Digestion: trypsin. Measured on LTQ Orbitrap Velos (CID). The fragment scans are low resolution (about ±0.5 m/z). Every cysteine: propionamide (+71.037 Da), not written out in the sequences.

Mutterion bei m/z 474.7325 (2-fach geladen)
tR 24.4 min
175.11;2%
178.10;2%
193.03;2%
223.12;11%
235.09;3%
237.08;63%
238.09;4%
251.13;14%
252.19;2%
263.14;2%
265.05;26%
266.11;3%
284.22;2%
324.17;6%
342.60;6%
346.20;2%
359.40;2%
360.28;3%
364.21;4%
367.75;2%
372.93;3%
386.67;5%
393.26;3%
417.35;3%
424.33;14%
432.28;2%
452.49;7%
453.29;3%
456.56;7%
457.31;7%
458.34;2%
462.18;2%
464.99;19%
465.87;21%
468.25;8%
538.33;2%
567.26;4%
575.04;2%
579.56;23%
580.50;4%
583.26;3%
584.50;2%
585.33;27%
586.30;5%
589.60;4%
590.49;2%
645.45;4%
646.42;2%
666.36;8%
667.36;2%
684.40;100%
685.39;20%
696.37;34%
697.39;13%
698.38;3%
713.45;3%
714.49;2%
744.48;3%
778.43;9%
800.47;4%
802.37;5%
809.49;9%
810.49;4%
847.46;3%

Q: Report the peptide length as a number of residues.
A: The peptide is 7 residues long.

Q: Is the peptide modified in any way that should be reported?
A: No modifications to list.

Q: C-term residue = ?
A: It is lysine (K).

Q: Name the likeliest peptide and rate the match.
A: TYVDWHK, probability 0.95

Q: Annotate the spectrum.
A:
a_2	237.08
b_2	265.05
y_2	284.22
b_3-H2O	346.20
b_3	364.21
y_6 2+	424.33
prec-H2O 2+	465.87
y_4-H2O	567.26
y_4	585.33
y_4 iso1	586.30
y_5-H2O	666.36
y_5	684.40
y_5 iso1	685.39
b_6	802.37
y_6	847.46

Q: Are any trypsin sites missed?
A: Count: 0.

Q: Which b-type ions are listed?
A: b2, b3 and b6.